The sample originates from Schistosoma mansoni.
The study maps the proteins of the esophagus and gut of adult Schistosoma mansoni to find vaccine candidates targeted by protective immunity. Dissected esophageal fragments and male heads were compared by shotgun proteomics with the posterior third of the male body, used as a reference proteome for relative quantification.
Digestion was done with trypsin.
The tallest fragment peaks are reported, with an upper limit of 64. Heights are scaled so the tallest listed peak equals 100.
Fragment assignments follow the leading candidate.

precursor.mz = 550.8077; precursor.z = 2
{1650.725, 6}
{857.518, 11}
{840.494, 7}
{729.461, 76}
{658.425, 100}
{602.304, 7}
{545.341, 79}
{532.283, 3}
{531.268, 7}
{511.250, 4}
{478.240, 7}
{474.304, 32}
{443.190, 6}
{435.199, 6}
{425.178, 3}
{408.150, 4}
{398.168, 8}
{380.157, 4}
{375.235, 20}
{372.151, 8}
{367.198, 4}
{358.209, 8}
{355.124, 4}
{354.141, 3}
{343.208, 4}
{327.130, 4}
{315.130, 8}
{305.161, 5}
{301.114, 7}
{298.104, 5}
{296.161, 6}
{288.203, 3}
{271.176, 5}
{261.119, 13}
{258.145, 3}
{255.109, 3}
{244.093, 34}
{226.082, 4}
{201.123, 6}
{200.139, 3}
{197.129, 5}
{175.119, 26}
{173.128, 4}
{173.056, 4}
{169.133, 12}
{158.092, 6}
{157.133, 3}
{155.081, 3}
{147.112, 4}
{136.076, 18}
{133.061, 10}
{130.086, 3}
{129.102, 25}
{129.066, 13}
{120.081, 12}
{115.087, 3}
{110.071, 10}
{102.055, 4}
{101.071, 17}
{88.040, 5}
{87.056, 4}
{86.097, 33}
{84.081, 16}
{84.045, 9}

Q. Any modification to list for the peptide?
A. No, nothing to report.

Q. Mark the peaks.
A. [(175.119, "y1 +R"), (288.203, "y2 +L"), (375.235, "y3 +S"), (474.304, "y4 +V"), (545.341, "y5 +A"), (658.425, "y6 +L"), (729.461, "y7 +A"), (857.518, "y8 +Q"), (129.066, "b2 +AG"), (244.093, "b3 +D"), (372.151, "b4 +Q"), (443.190, "b5 +A"), (158.092, "y1-NH3"), (271.176, "y2-NH3"), (358.209, "y3-NH3"), (840.494, "y8-NH3"), (226.082, "b3-H2O"), (354.141, "b4-H2O"), (355.124, "b4-NH3"), (425.178, "b5-H2O"), (101.071, "a2"), (173.056, "int(GD)"), (173.128, "int(SL-CO)"), (201.123, "int(SL)"), (258.145, "int(AVS)"), (301.114, "int(GDQ)"), (315.130, "int(DQA)"), (84.045, "immonium Q-NH3"), (86.097, "immonium L/I"), (88.040, "immonium D")]

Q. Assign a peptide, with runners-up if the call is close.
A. AGDQALAVSLR 99%